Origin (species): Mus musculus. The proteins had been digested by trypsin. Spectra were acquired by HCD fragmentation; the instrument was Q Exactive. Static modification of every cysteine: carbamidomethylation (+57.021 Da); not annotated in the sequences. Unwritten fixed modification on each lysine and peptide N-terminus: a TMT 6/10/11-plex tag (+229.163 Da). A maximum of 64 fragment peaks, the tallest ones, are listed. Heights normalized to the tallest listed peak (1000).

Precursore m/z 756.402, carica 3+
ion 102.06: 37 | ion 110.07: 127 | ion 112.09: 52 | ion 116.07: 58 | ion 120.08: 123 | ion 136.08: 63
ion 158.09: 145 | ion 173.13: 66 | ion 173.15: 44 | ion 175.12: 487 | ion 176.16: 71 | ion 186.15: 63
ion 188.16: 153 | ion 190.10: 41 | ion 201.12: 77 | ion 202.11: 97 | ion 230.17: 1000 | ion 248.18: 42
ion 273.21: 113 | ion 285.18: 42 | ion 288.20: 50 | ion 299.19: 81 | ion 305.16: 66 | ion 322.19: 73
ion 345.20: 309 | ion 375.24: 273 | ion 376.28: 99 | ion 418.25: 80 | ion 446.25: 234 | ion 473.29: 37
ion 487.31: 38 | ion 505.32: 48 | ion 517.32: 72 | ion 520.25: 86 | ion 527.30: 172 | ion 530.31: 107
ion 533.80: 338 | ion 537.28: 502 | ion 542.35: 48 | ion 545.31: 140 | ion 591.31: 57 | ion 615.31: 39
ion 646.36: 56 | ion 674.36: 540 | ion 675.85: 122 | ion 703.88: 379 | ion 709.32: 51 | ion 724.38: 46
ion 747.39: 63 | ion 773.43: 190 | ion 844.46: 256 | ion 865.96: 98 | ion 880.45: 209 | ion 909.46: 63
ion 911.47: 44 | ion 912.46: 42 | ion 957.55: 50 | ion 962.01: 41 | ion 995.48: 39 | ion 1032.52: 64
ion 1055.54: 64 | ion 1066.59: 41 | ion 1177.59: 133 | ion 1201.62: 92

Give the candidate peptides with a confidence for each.
DTVEVALEDKGDNTFR
Certainty: secure

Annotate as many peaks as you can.
102.06  immonium E
112.09  immonium R-NH3
120.08  immonium F
158.09  y1-NH3
173.13  internal-TV-CO
175.12  y1
201.12  internal-TV
230.17  cleaved tag
305.16  y2-NH3
322.19  y2
345.20  b1
418.25  a2
446.25  b2
473.29  internal-DK
517.32  a3
520.25  y4-NH3
527.30  b3-H2O
530.31  internal-DKG
533.80  y7++
537.28  y4
545.31  b3
591.31  y8++
646.36  a4
674.36  b4
709.32  y6
773.43  b5
844.46  b6
865.96  b12++
911.47  y14++
957.55  b7
962.01  y15++
1066.59  y7
1201.62  b9

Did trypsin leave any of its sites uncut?
Missed after K10; count 1.

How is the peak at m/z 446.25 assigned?
m/z 446.25 = b2; the first 2 residues (DT), charge 1+.

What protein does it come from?
Filamin-C (Flnc, Q8VHX6), residues 423 to 438.